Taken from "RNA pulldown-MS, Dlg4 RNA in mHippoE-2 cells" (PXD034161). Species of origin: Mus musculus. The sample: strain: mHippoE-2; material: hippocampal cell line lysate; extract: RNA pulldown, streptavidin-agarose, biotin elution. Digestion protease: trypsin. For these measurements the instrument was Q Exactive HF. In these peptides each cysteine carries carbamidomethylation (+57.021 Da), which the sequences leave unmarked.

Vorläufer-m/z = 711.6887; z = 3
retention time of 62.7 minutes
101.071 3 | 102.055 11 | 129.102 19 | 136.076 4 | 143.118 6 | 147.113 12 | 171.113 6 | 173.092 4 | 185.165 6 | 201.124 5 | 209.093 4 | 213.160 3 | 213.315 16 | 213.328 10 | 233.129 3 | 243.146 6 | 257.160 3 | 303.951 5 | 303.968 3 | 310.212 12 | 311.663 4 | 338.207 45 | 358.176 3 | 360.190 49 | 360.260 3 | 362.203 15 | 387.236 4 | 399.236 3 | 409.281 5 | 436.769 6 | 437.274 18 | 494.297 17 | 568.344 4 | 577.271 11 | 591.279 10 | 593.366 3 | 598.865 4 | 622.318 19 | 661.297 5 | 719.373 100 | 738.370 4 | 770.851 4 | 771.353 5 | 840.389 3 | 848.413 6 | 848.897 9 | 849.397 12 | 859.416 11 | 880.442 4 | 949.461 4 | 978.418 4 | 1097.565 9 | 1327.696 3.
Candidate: [Gln->pyro-Glu]-QLIVGVNKM[Oxidation]DSTEPPYSQK 99%
Bond coverage: 11 of 18
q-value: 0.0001
Protein match: Elongation factor 1-alpha 1 (Eef1a1, P10126)
Position in protein: 147-165
Taxon: Mus musculus
Stretches of unproven order: Q1-I3, N7-D10, P15-Y16, S17-Q18
Interpreted peaks:
immonium Q 101.071
immonium E 102.055
y1-H2O 129.102
immonium Y 136.076
y1 147.113
y3-NH3++ 173.092
internal IV-CO 185.165
internal IV 213.160
internal NK 243.146
y2-H2O 257.160
a3 310.212
y5++ 311.663
b3 338.207
internal PPY 358.176
y6++ 360.190
y3 362.203
internal GVNK 399.236
a4 409.281
b4 437.274
b5 494.297
b6 593.366
y5 622.318
y6 719.373
y13++ 770.851
y13++ iso1 771.353
y15-NH3++ 840.389
y7 848.413
y15++ 848.897
y15++ iso1 849.397
y8 949.461
b10 1097.565